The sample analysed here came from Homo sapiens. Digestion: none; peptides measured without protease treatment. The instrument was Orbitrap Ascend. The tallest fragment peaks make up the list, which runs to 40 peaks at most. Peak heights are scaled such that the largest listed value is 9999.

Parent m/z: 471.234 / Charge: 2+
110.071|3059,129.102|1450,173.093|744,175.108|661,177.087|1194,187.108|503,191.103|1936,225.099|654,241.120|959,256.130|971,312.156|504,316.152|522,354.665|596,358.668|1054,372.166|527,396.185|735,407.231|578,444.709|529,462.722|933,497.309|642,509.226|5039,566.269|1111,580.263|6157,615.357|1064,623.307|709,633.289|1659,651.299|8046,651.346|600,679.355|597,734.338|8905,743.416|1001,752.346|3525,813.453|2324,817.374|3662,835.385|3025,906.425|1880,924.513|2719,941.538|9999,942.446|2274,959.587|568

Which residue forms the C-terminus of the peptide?
Alanine, symbol A.

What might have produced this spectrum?
- HSFHAATTA-(-0.98) [99%]

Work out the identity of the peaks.
225.099 [b2]; 372.166 [b3]; 509.226 [b4]; 580.263 [b5]; 651.299 [b6]; 752.346 [b7]; 633.289 [b6-H2O]; 734.338 [b7-H2O]; 835.385 [b8-H2O]; 623.307 [a6]; 462.722 [precursor-NH3++]; 173.093 [int(AT)]; 110.071 [H immonium]